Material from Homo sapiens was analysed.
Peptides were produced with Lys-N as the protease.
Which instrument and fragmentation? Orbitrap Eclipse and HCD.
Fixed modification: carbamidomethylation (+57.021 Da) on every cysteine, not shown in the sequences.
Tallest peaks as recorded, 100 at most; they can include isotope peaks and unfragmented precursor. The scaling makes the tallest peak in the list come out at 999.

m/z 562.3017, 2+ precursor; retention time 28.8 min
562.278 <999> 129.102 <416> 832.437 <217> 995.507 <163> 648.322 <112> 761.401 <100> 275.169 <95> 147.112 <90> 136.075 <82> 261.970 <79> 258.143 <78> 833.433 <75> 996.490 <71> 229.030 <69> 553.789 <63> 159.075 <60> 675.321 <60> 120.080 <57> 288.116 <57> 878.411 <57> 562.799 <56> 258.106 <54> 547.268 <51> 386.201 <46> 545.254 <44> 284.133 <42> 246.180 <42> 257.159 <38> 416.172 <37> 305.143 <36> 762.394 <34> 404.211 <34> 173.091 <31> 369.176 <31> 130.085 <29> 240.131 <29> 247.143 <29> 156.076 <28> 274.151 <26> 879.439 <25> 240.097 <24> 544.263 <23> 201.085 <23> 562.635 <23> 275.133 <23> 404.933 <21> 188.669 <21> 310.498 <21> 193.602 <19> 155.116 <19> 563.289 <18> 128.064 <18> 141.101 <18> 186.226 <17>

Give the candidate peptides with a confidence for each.
1. KYALTGDEVK [99%]

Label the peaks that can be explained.
* 129.10 = y1-H2O+
* 130.09 = y1-NH3+
* 136.08 = immonium Y
* 147.11 = y1+
* 246.18 = y2+
* 274.15 = b2-H2O+
* 275.13 = b2-NH3+
* 547.27 = y5+
* 553.79 = prec-NH3++
* 648.32 = y6+
* 761.40 = y7+
* 832.44 = y8+
* 833.43 = y8+ 13C
* 878.41 = b8+
* 995.51 = y9+

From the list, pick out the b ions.
b8.

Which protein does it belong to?
Small ribosomal subunit protein eS4, X isoform (RPS4X, P62701), residues 53 to 62 (not unique: other genes encoding it, 2).

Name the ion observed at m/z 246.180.
m/z 246.180 is due to y2+, that is, the last 2 residues (VK), charge 1+.

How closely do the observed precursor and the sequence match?
The calculated m/z equals 562.3033; accordingly, the error equals -2.9 ppm.